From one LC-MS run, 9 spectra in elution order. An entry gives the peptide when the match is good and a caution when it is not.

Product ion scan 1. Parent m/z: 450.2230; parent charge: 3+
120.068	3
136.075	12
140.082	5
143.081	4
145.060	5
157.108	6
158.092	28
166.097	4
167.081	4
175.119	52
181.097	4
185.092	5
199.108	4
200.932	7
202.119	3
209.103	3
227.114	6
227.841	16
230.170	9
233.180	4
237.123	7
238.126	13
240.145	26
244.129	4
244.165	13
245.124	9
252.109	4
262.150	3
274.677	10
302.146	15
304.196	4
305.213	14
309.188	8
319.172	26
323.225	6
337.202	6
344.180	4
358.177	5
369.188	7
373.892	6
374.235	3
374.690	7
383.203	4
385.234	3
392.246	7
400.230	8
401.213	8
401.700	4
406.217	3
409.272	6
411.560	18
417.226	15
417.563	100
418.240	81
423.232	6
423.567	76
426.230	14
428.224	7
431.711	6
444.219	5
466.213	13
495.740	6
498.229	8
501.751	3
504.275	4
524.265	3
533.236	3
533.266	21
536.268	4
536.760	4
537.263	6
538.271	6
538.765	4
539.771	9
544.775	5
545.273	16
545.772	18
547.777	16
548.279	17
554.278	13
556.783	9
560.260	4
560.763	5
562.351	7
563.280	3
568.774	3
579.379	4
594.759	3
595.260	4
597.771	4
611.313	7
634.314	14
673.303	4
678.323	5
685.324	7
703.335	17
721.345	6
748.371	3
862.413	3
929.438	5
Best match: [TMTpro]-SRS[Phospho]TDVGSR
Confidence in the match: 90%
Other contenders: [TMTpro]-S[Phospho]RSTDVGSR (5%)
The fragments leave the site open.
Chemical formula: C44[13C]7H91N16[15N]2O22P | Precursor error: +0.2 ppm | Organism: Homo sapiens
Annotation for the first candidate: 145.060: int GS, 157.108: y1-H2O, 158.092: y1-NH3, 175.119: y1, 244.129: int VGS, 245.124: y2-NH3, 262.150: y2, 274.677: b2(2+), 302.146: y3-NH3, 305.213: whole tag, 309.188: b3-H3PO4(2+), 319.172: y3, 358.177: b3(2+), 392.246: b1, 400.230: y4-H2O, 401.213: y4-NH3, 417.226: b5-H3PO4(2+), 417.563: parent-H3PO4(3+), 418.240: y4, 444.219: parent-H2O(3+), 466.213: b5(2+), 533.266: y5, 634.314: y6, 703.335: y7-H3PO4

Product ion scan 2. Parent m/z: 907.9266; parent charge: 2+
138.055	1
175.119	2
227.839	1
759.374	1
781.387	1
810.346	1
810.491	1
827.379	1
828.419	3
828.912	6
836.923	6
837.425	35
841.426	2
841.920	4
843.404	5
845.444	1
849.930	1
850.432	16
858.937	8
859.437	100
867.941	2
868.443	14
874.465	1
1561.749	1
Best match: [TMTpro]-TS[Phospho]NERPGSGQGQGR
Confidence in the match: 35%
Other contenders: [TMTpro]-T[Phospho]SNERPGSGQGQGR (25%)
The fragments leave the site open.
Annotation for the first candidate: 175.119: y1, 843.404: y9, 858.937: parent-H3PO4(2+), 874.465: b5-H3PO4

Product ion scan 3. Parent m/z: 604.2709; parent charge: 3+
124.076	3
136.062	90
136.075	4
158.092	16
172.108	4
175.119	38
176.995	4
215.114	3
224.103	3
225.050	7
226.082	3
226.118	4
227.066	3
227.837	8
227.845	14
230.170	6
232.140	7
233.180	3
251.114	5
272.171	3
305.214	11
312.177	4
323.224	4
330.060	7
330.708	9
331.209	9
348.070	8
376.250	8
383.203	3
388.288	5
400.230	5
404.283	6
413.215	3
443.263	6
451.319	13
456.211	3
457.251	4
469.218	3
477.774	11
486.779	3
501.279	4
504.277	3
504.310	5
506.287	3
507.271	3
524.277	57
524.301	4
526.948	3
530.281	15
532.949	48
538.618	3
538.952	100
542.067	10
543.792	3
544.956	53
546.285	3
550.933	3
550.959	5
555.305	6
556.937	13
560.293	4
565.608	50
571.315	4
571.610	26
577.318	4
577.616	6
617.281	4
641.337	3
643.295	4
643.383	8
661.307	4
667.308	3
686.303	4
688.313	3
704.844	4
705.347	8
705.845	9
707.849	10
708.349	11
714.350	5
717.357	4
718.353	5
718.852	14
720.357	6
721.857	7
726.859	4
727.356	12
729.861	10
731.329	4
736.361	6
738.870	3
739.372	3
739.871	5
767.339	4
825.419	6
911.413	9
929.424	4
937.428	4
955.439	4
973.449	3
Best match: [TMTpro]-AQRPQS[Phospho]C[Carbamidomethyl]TS[Phospho]VGR
Confidence in the match: 90%
Other contenders: [TMTpro]-AQRPQS[Phospho]C[Carbamidomethyl]T[Phospho]SVGR (5%)
The fragments leave the site open.
Chemical formula: C60[13C]7H118N22[15N]2O28P2S | Precursor error: -0.6 ppm | Organism: Homo sapiens
Annotation for the first candidate: 158.092: y1-NH3, 175.119: y1, 215.114: y2-NH3, 232.140: y2, 305.214: whole tag, 330.708: b3(2+), 331.209: y3, 376.250: b1, 400.230: y4-H3PO4, 443.263: b5(2+), 477.774: b6-H3PO4(2+), 501.279: y5-H3PO4, 504.310: b2, 571.610: parent-H3PO4(3+), 643.383: b3-NH3, 661.307: y6-H3PO4

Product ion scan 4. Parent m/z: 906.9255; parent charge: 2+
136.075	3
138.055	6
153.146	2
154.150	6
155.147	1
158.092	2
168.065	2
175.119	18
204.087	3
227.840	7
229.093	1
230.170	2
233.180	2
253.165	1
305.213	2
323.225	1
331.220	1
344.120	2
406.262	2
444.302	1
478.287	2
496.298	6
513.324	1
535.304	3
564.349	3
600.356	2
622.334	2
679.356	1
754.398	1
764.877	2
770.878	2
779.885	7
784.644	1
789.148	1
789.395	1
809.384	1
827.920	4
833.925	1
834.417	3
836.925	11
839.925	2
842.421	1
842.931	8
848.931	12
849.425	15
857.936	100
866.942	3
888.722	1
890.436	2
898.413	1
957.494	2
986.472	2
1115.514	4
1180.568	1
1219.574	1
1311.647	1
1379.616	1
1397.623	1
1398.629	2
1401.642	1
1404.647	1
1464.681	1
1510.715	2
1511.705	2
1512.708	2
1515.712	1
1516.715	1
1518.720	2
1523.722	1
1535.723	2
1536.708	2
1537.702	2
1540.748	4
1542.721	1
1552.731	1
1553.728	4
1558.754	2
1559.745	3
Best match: [TMTpro]-TESGYGSESS[Phospho]LRR
Confidence in the match: 80%
Other contenders: [TMTpro]-TESGYGSES[Phospho]SLRR (20%)
The fragments leave the site open.
Organism: Homo sapiens
Annotation for the first candidate: 136.075: Y immonium, 158.092: y1-NH3, 175.119: y1, 305.213: whole tag, 331.220: y2, 406.262: b1, 444.302: y3, 513.324: y4-H3PO4, 535.304: b2, 600.356: y5-H3PO4, 622.334: b3, 679.356: b4, 770.878: b12-H3PO4(2+), 842.421: b5, 857.936: parent-H3PO4(2+), 898.413: parent-NH3(2+), 986.472: b7, 1115.514: b8, 1180.568: y11-H3PO4, 1540.748: b12-H3PO4

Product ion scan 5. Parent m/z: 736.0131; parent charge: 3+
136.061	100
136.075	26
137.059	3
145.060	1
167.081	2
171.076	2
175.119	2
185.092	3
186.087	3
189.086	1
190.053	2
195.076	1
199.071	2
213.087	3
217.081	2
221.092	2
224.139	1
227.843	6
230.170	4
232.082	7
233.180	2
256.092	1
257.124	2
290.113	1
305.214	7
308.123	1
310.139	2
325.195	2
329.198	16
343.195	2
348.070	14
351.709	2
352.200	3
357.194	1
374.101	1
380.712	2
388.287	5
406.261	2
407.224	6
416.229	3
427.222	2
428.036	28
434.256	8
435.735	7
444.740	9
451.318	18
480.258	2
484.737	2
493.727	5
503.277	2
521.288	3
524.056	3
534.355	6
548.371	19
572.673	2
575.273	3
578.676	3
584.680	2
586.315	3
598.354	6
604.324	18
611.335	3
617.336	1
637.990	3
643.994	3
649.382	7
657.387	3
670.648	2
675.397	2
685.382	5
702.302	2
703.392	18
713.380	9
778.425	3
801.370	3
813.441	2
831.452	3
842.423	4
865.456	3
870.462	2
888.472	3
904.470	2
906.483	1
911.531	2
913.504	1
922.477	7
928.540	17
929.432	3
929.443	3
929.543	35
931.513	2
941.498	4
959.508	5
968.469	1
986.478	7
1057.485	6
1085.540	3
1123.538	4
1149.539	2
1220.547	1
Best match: [TMTpro]-EST[Phospho]VQGAYGSEDM[Oxidation]K[TMTpro]
Confidence in the match: 90%
Other contenders: [TMTpro]-ES[Phospho]TVQGAYGSEDM[Oxidation]K[TMTpro] (10%)
The fragments leave the site open.
Chemical formula: C77[13C]14H147N18[15N]4O36PS | Precursor error: +0.8 ppm | Organism: Homo sapiens
Annotation for the first candidate: 136.075: Y immonium, 257.124: int QGA, 290.113: int YGS-H2O, 305.214: whole tag, 308.123: int YGS, 325.195: y3-CH4SO(2+), 357.194: y3(2+), 406.261: a1, 434.256: b1, 451.318: y1, 484.737: y6-H2O(2+), 503.277: b2-H2O, 521.288: b2, 534.355: y2-CH4SO, 575.273: y7(2+), 598.354: y2, 604.324: b3-H3PO4, 649.382: y3-CH4SO, 702.302: b3, 703.392: b4-H3PO4, 713.380: y3, 778.425: y4-CH4SO, 801.370: b4, 831.452: b5-H3PO4, 842.423: y4, 865.456: y5-CH4SO, 888.472: b6-H3PO4, 922.477: y6-CH4SO, 929.432: b5, 959.508: b7-H3PO4, 968.469: y6-H2O, 986.478: y6, 1057.485: b7, 1085.540: y7-CH4SO, 1149.539: y7, 1220.547: b8

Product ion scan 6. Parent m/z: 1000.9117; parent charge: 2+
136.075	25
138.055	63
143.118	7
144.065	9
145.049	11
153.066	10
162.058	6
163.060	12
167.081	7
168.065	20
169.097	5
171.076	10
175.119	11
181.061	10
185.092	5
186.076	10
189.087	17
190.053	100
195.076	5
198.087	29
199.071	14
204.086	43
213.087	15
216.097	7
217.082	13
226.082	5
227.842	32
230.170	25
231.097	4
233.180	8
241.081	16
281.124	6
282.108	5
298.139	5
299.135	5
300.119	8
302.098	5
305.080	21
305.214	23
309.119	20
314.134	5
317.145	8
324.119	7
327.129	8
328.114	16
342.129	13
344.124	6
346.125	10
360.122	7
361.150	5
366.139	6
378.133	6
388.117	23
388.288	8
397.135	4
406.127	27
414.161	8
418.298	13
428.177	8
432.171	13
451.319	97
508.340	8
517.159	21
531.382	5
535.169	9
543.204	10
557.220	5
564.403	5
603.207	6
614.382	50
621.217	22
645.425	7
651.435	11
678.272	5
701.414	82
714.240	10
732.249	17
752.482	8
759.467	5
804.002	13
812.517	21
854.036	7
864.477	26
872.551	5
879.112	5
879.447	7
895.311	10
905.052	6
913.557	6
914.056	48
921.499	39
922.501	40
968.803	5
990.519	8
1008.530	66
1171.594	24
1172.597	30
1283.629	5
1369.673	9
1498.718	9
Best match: [Acetyl]-M[Oxidation]DTES[Phospho]QYSGYSYK[TMTpro]
Confidence in the match: 99%
Chemical formula: C77[13C]7H123N16[15N]2O34PS | Precursor error: +0.3 ppm | Organism: Homo sapiens
Annotation: 136.075: Y immonium, 162.058: a1, 189.087: int DT-CO, 190.053: b1, 199.071: int DT-H2O, 213.087: int TE-H2O, 217.082: int DT, 231.097: int TE, 241.081: b2-CH4SO, 305.080: b2, 305.214: whole tag, 328.114: int DTE-H2O, 342.129: b3-CH4SO, 346.125: int DTE, 378.133: a3, 388.117: b3-H2O, 406.127: b3, 451.319: y1, 517.159: b4-H2O, 535.169: b4, 614.382: y2, 701.414: y3, 732.249: b6-H3PO4, 864.477: y4, 895.311: b7-H3PO4, 921.499: y5, 922.501: y5+i, 990.519: y6-H2O, 1008.530: y6, 1171.594: y7, 1172.597: y7+i

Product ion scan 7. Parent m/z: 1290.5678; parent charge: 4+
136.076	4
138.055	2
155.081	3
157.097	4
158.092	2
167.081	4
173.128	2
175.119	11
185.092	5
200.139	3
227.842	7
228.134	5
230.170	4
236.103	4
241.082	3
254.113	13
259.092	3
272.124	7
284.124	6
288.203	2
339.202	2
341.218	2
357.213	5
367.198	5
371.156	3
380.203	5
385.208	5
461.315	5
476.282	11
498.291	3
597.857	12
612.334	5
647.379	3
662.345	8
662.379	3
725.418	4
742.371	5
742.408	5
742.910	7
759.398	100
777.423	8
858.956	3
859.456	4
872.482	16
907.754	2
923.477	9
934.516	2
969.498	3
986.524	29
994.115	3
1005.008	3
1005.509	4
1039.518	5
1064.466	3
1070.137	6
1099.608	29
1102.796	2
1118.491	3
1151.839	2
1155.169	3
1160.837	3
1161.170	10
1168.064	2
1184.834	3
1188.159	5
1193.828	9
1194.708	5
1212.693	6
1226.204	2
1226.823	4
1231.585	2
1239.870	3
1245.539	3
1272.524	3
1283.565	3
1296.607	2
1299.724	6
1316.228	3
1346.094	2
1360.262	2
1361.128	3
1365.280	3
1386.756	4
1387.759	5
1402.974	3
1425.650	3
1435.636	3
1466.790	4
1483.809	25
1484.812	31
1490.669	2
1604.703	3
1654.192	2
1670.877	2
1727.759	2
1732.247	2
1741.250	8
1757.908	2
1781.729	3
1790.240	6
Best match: [TMTpro]-RGEK[TMTpro]DETEYEYS[Phospho]GSEEEEEENDS[Phospho]GEPSSILNLPGESTLR
Confidence in the match: 50%
Other contenders: [TMTpro]-RGEK[TMTpro]DETEYEYS[Phospho]GS[Phospho]EEEEEENDSGEPSSILNLPGESTLR (35%); [TMTpro]-RGEK[TMTpro]DETEYEYSGS[Phospho]EEEEEENDS[Phospho]GEPSSILNLPGESTLR (10%)
The fragments leave the site open.
Organism: Homo sapiens
Annotation for the first candidate: 136.076: Y immonium, 155.081: int PG, 157.097: int PS-CO, 158.092: y1-NH3, 167.081: int PS-H2O, 175.119: y1, 185.092: int PS, 200.139: int LN-CO, 228.134: int LN, 241.082: int EE-H2O, 254.113: int PSS-H2O, 259.092: int EE, 272.124: int PSS, 284.124: int GEP, 288.203: y2, 341.218: int ILN, 371.156: int GEPS, 380.203: y7(2+), 385.208: int PSSI, 461.315: b1, 476.282: y4, 498.291: int PSSIL, 597.857: b5(2+), 612.334: int PSSILN, 647.379: b3, 662.345: y6, 662.379: b6(2+), 742.371: y7-NH3, 742.408: y14(2+), 742.910: y14(2+)+i, 759.398: y7, 777.423: b8(2+), 858.956: b9(2+), 859.456: b9(2+)+i, 872.482: y8, 923.477: b10(2+), 969.498: y9-NH3, 986.524: y9, 1005.008: b11(2+), 1005.509: b11(2+)+i, 1039.518: b12-H3PO4(2+), 1099.608: y10, 1194.708: b5, 1212.693: y11, 1299.724: y12, 1386.756: y13, 1387.759: y13+i, 1466.790: y14-NH3, 1483.809: y14, 1484.812: y14+i

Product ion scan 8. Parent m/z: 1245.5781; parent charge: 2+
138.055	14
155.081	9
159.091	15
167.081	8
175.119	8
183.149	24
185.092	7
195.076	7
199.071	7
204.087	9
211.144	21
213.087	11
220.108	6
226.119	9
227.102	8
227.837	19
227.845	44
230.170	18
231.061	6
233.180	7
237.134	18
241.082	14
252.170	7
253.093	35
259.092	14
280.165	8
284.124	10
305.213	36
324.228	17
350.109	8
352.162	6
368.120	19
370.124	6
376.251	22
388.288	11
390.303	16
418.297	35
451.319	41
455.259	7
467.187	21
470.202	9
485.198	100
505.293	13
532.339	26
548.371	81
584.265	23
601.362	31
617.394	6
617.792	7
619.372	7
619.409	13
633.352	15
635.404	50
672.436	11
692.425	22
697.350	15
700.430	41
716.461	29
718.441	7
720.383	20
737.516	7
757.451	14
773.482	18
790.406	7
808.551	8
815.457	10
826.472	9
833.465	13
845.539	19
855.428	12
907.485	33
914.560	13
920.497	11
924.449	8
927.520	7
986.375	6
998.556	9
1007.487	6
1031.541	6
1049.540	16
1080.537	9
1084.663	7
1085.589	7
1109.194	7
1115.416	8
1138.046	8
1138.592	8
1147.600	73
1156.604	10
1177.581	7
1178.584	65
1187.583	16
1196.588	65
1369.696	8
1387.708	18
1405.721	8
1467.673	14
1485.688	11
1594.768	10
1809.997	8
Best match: [TMTpro]-INS[Phospho]VGS[Phospho]TASSSQPLLVHDDV
Confidence in the match: 40%
Other contenders: [TMTpro]-INS[Phospho]VGSTAS[Phospho]SSQPLLVHDDV (20%); [TMTpro]-INS[Phospho]VGSTASS[Phospho]SQPLLVHDDV (15%); [TMTpro]-INS[Phospho]VGST[Phospho]ASSSQPLLVHDDV (10%)
The fragments leave the site open.
Organism: Homo sapiens
Annotation for the first candidate: 305.213: whole tag, 324.228: int PLL, 352.162: int VHD, 368.120: int HDD, 390.303: a1, 418.297: b1, 467.187: y4-H2O, 485.198: y4, 532.339: b2, 584.265: y5, 601.362: b3-H3PO4, 697.350: y6, 700.430: b4-H3PO4, 757.451: b5-H3PO4, 855.428: b5, 907.485: y8, 924.449: b6-H3PO4, 1080.537: b18-H3PO4(2+), 1138.046: b19-H3PO4(2+), 1196.588: parent-H3PO4(2+), 1485.688: b12-H3PO4, 1594.768: y16-H3PO4

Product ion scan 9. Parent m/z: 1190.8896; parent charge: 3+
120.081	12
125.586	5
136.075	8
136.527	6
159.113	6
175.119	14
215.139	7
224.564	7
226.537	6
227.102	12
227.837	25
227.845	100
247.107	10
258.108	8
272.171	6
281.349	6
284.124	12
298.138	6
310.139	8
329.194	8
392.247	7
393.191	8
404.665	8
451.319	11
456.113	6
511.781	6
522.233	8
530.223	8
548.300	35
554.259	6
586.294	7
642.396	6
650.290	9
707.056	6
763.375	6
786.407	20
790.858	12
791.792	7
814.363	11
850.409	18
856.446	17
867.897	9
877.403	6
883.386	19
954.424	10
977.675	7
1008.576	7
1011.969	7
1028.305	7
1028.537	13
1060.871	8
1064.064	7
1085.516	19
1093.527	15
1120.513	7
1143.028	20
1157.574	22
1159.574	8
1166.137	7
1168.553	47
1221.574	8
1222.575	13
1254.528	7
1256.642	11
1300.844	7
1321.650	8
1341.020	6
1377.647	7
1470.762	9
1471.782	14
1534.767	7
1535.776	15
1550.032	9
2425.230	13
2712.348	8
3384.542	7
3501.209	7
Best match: [TMTpro]-SSS[Phospho]PASALT[Phospho]PEGEATSVTLVEELSLQEAM[Oxidation]R
Confidence in the match: 65%
Other contenders: [TMTpro]-SS[Phospho]SPASALT[Phospho]PEGEATSVTLVEELSLQEAM[Oxidation]R (15%); [TMTpro]-SSS[Phospho]PAS[Phospho]ALTPEGEATSVTLVEELSLQEAM[Oxidation]R (5%)
The fragments leave the site open.
Organism: Homo sapiens
Annotation for the first candidate: 175.119: y1, 258.108: int GEA, 284.124: int PEG, 329.194: y3-CH4SO, 392.247: b1, 393.191: y3, 522.233: y4, 548.300: b3-H3PO4, 586.294: y5-CH4SO, 650.290: y5, 763.375: y6, 786.407: y7-CH4SO, 814.363: b5, 850.409: y7, 883.386: b6-H2O, 954.424: b7-H2O, 1028.537: y9-CH4SO, 1085.516: b8, 1157.574: y10-CH4SO, 1168.553: b9-H3PO4, 1221.574: y10, 1256.642: y11-CH4SO, 1534.767: y13

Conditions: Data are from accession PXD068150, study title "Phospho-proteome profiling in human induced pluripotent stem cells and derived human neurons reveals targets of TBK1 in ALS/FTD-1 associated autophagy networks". Organism: Homo sapiens. Sample conditions: method: TMTpro 18-plex, Orbitrap HCD MS2. The digest was prepared with trypsin. Which fragmentation method? HCD.